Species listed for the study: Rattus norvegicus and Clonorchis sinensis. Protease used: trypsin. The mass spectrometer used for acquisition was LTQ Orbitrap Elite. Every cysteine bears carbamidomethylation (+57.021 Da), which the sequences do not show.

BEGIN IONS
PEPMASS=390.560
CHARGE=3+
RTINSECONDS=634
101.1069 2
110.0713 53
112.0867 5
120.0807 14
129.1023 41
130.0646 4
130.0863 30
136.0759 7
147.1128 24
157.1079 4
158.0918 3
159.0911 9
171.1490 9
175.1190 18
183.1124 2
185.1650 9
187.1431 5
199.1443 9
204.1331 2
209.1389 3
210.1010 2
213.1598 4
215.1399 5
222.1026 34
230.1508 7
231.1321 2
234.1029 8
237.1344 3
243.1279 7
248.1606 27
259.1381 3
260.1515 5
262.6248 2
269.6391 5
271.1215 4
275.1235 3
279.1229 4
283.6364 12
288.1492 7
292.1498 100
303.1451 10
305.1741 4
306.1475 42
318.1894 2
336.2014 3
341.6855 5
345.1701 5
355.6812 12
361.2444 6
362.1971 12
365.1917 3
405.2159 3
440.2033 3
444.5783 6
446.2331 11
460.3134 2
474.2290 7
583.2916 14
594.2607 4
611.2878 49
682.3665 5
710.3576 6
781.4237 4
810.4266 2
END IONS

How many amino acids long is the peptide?
It has 9 residues.

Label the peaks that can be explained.
110.07 [immonium H], 611.29 [b4], 306.15 [b4²⁺], 129.10 [y1-H2O], 130.09 [y1-NH3], 248.16 [y2], 147.11 [y1], 583.29 [a4], 355.68 [b5²⁺], 446.23 [a3], 185.17 [internal VI-CO], 171.15 [internal VV-CO], 199.14 [internal VV], 159.09 [immonium W], 288.15 [b2], 474.23 [b3], 230.15 [y2-H2O], 361.24 [y3], 710.36 [b5], 260.15 [a2], 112.09 [immonium R-NH3], 215.14 [internal IT], 187.14 [internal IT-CO], 213.16 [internal VI], 271.12 [b2-NH3], 594.26 [b4-NH3], 209.14 [internal HV-CO], 237.13 [internal HV], 405.22 [b6²⁺], 336.20 [internal HVV], 460.31 [y4], 101.11 [immonium K], 231.13 [y2-NH3]

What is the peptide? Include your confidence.
RMWHVVITK
Assignment confidence: 99%
Other possibilities: none close

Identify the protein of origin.
Tegument antigen (CLF_103886, G7YAJ7, Clonorchis sinensis), residues 136 to 144.

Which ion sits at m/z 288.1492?
m/z 288.1492 is assigned as b2, that is, the first 2 residues (RM), charge 1+.

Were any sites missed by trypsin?
n = 1; after R1.